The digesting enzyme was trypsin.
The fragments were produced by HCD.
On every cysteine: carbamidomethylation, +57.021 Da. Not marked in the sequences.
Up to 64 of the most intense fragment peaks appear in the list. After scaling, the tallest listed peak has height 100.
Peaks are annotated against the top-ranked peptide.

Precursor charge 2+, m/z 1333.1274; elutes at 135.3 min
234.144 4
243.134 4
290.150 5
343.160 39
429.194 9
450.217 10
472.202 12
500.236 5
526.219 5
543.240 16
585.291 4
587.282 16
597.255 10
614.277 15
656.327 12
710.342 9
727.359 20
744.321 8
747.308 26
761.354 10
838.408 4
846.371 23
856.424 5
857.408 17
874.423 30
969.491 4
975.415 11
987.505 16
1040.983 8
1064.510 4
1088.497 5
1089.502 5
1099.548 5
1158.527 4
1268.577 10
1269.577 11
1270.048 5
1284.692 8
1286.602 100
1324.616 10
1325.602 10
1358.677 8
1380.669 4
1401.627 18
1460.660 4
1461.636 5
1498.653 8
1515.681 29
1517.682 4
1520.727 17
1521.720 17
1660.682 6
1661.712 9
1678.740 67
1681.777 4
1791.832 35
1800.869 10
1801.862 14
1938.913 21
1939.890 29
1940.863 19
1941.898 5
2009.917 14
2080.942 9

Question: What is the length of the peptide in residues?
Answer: A total of 23 residues.

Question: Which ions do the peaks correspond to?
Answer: y2 (234.14), y4 (450.22), y5 (587.28), y6 (747.31), y7 (846.37), y8 (975.42), y9 (1088.50), y11 (1286.60), y12 (1401.63), y13 (1515.68), y14 (1678.74), y15 (1791.83), y16 (1938.91), y17 (2009.92), y18 (2080.94), y18++ (1040.98), b3 (343.16), b5 (585.29), b6 (656.33), b7 (727.36), b8 (874.42), b9 (987.51), y11-H2O (1268.58), y11-NH3 (1269.58), y13-NH3 (1498.65), y14-NH3 (1661.71), b7-NH3 (710.34), b8-H2O (856.42), b8-NH3 (857.41), b9-H2O (969.49), b16-H2O (1801.86), parent-NH3++ (1324.62), internal LE (243.13), internal AAF (290.15), internal DLEA (429.19), internal NDLE (472.20), y9 M+1 (1089.50)

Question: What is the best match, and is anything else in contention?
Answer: INDLEAAFIYNDPTLEVCHSESK, probability 98%

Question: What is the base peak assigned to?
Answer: The annotation at m/z 1286.602 is y11, which stands for the last 11 residues (PTLEVCHSESK), charge 1+.

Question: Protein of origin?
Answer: Transcription initiation factor TFIID subunit 2 (TAF2, Q6P1X5), residues 77 to 99.

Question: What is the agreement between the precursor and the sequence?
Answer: We calculate m/z 1333.1262, so the error is +0.9 ppm.